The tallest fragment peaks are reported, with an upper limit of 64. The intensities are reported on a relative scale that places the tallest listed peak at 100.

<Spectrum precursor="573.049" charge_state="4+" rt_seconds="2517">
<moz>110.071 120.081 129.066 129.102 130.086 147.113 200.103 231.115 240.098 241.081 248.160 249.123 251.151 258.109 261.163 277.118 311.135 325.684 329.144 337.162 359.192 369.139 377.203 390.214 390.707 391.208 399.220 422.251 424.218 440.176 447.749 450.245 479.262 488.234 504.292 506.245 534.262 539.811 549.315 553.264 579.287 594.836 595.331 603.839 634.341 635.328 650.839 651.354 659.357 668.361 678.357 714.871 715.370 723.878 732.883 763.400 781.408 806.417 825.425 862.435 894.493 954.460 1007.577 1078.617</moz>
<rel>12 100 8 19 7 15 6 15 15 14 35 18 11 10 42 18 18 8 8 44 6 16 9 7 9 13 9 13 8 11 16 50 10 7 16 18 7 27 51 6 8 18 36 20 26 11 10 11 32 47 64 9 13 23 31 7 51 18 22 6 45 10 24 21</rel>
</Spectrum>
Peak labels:
  147.113 y1 +K
  248.160 y2 +T
  377.203 y3 +E
  506.245 y4 +E
  634.341 y5 +K
  781.408 y6 +F
  391.208 y6^2
  894.493 y7 +L
  447.749 y7^2
  1007.577 y8 +L
  504.292 y8^2
  1078.617 y9 +A
  539.811 y9^2
  603.839 y10^2 +Q
  668.361 y11^2 +E
  732.883 y12^2 +E
  806.417 y13^2 +F
  200.103 b2 +AQ
  337.162 b3 +H
  450.245 b4 +L
  549.315 b5 +V
  678.357 b6 +E
  825.425 b7 +F
  954.460 b8 +E
  129.102 y1-18
  130.086 y1-17
  359.192 y3-18
  488.234 y4-18
  763.400 y6-18
  594.836 y10-18^2
  595.331 y10-17^2
  659.357 y11-18^2
  723.878 y12-18^2
  422.251 a4
  240.098 internal EQ-18
  249.123 internal EF-28
  251.151 internal HL
  258.109 internal EQ
  277.118 internal EF
  311.135 internal EQA-18
  329.144 internal EQA
  479.262 internal HLVE
  110.071 imm(H)
  120.081 imm(F)
Top candidate: AQHLVEFEEQALLFKEETK
Probability: 0.99
Mods: none; Theoretical neutral mass: 2288.1689 Da; Matched intensity: 82%

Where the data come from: Experimental condition: run type: standard. Ion dissociation was performed by HCD. Source: synthetic peptides.